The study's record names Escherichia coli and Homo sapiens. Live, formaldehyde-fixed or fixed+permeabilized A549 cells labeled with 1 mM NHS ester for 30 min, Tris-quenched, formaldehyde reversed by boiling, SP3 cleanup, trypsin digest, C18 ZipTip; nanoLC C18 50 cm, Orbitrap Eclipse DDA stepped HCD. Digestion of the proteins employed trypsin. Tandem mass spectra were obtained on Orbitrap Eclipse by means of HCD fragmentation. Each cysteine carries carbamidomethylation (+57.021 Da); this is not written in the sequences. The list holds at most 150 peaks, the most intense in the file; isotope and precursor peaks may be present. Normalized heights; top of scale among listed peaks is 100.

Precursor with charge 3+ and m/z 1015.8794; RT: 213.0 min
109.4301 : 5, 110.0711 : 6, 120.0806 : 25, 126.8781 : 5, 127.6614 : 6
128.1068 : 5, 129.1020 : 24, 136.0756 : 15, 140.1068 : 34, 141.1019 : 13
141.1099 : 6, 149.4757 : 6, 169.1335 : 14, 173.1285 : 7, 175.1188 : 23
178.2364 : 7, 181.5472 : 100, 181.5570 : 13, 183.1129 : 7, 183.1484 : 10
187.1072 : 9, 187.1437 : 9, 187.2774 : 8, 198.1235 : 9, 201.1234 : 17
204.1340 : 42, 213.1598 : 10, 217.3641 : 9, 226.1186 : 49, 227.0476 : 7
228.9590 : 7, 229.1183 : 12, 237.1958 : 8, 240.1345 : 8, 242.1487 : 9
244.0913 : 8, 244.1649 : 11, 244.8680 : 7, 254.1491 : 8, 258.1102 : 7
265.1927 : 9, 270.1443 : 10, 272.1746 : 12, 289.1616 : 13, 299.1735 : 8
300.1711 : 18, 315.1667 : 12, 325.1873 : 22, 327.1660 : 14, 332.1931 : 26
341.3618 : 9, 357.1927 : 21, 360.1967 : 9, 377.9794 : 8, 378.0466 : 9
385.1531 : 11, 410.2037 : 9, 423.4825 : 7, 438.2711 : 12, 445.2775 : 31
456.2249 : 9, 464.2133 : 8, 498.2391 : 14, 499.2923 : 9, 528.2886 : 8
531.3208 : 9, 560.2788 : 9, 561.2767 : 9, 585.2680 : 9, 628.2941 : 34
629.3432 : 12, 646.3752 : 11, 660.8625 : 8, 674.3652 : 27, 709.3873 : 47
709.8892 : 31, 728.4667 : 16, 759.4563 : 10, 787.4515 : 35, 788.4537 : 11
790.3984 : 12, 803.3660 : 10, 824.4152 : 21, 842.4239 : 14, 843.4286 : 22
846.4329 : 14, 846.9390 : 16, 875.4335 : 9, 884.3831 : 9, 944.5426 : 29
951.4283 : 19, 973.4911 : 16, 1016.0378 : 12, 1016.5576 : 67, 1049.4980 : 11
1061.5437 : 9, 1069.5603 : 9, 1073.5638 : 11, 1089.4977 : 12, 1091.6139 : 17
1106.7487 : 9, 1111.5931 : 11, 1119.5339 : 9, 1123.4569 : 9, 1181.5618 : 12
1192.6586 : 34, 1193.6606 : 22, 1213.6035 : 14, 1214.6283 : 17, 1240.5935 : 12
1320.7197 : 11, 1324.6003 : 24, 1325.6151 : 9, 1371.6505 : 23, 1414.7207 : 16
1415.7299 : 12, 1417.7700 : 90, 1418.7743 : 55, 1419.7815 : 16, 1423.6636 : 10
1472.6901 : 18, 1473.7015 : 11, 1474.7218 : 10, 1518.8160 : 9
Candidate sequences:
1) IWGLGFLPQVSTDLTPQTFSEK[+56.0262]VLQGK | very likely
Modifications: propionylation on K22; Precursor mass error: -1.9 ppm; Explained intensity: 40%; Organism: Homo sapiens; Measured neutral mass: 3044.616 Da
Peaks accounted for:
* 120.0806 = immonium F
* 129.1020 = y1-H2O
* 187.1072 = y2-NH3
* 204.1340 = y2
* 272.1746 = a2
* 299.1735 = internal LQG
* 300.1711 = b2
* 315.1667 = y3-NH3
* 325.1873 = internal PQV
* 327.1660 = internal TPQ
* 332.1931 = y3
* 357.1927 = b3
* 438.2711 = internal LPQV
* 445.2775 = y4
* 464.2133 = internal QTFS
* 628.2941 = internal PQVSTD
* 646.3752 = a6
* 660.8625 = y11++
* 674.3652 = b6
* 709.3873 = y12++
* 709.8892 = y12++ isotope
* 728.4667 = y6
* 759.4563 = a7
* 787.4515 = b7
* 788.4537 = b7 isotope
* 944.5426 = y8
* 1091.6139 = y9
* 1192.6586 = y10
* 1193.6606 = y10 isotope
* 1320.7197 = y11
* 1417.7700 = y12
* 1418.7743 = y12 isotope
* 1419.7815 = y12 2nd isotope
* 1518.8160 = y13